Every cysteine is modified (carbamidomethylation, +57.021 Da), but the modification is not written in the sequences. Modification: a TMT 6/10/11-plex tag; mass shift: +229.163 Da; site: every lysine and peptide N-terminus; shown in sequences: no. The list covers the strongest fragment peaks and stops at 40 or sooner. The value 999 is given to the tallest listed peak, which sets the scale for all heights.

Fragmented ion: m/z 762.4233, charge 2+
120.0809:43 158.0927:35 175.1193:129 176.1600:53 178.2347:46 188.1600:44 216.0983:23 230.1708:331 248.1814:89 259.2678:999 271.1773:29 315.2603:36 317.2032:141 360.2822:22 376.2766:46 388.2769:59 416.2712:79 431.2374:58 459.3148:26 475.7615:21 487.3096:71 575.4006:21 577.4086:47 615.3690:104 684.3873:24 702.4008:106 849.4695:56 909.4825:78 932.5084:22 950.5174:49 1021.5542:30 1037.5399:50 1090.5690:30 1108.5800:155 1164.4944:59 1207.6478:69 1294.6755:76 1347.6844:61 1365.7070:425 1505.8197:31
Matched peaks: 175.1193 y1 +R, 909.4825 y8, 1037.5399 y9 +Q, 1207.6478 y11 +VA, 317.2032 b1 +S, 416.2712 b2 +V, 487.3096 b3 +A, 615.3690 b4 +Q, 702.4008 b5 +S, 849.4695 b6 +F, 950.5174 b7 +T, 1021.5542 b8 +A, 1108.5800 b9 +S, 158.0927 y1-NH3, 271.1773 y2-NH3, 684.3873 b5-H2O, 932.5084 b7-H2O, 1090.5690 b9-H2O, 388.2769 a2, 459.3148 a3, 120.0809 imm(F), 230.1708 tag ion
Putative peptide: SVAQSFTASQLR, 99%
Modified residues: only the fixed ones
Theoretical neutral mass: 1522.8306 Da
Bond coverage: 10 of 11
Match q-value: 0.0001

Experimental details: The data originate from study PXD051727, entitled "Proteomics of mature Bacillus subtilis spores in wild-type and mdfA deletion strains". In terms of species, the sample is from Bacillus subtilis PY79. The sample: strain: PY79; material: mature spores; extract: high pH reversed-phase peptide fraction; fraction: 6. Digested with trypsin. Which instrument? Orbitrap Fusion.